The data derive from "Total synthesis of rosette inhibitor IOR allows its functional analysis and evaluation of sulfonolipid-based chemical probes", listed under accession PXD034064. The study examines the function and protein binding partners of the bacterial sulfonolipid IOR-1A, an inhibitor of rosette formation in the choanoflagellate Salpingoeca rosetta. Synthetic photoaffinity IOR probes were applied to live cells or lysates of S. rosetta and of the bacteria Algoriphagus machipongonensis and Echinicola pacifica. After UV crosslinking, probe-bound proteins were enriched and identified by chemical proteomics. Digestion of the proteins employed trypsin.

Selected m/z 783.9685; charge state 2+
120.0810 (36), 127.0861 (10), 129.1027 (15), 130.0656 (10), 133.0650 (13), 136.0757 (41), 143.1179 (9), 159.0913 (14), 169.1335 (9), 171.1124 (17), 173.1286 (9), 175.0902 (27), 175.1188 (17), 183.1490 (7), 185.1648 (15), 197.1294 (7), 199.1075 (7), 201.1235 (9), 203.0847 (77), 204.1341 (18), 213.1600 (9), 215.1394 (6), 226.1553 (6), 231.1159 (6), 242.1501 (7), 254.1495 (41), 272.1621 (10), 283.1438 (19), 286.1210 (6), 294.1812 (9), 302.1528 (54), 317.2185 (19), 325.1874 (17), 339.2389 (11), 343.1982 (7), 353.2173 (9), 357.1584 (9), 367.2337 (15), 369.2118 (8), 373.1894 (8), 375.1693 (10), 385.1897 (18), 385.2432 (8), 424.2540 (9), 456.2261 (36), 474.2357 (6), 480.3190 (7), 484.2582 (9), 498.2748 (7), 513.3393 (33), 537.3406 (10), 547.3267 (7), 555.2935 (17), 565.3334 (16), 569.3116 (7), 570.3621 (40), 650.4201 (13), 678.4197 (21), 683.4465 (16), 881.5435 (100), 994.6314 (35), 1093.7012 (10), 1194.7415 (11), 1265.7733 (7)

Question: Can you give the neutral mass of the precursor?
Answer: M = (m/z − 1.00728) × 2 = 1565.922 Da.

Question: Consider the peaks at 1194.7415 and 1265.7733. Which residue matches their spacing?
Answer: Taking the difference yields 71.0318, in agreement with alanine (A), residue mass 71.0371.

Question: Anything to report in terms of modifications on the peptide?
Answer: No, none.

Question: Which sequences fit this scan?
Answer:
#1 MAVATVLPTLGPVLGK (confidence 99%)

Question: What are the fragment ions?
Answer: 204.13 (y2 +GK); 317.22 (y3 +L); 513.34 (y5 +PV); 570.36 (y6 +G); 683.45 (y7 +L); 881.54 (y9 +PT); 994.63 (y10 +L); 1093.70 (y11 +V); 1194.74 (y12 +T); 1265.77 (y13 +A); 203.08 (b2 +MA); 302.15 (b3 +V); 373.19 (b4 +A); 474.24 (b5 +T); 129.10 (y1-H2O); 456.23 (b5-H2O); 555.29 (b6-H2O); 175.09 (a2); 143.12 (internal AV-CO); 169.13 (internal PV-CO); 171.11 (internal AV); 173.13 (internal TV-CO); 185.16 (internal VL-CO); 197.13 (internal PV); 199.11 (internal PT); 201.12 (internal TV); 213.16 (internal VL); 215.14 (internal TL); 242.15 (internal AVA); 254.15 (internal GPV); 272.16 (internal VAT); 343.20 (internal AVAT); 367.23 (internal LGPV); 369.21 (internal PTLG); 385.24 (internal ATVL); 565.33 (internal PTLGPV)

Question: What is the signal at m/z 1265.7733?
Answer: m/z 1265.7733 is y13: the last 13 residues (ATVLPTLGPVLGK), charge 1+.

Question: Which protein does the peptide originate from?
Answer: Uncharacterized protein (PTSG_06936, F2UF84, Salpingoeca rosetta), residues 338 to 353.

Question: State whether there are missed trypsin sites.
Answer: None.

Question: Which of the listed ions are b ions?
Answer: b2, b3, b4 and b5.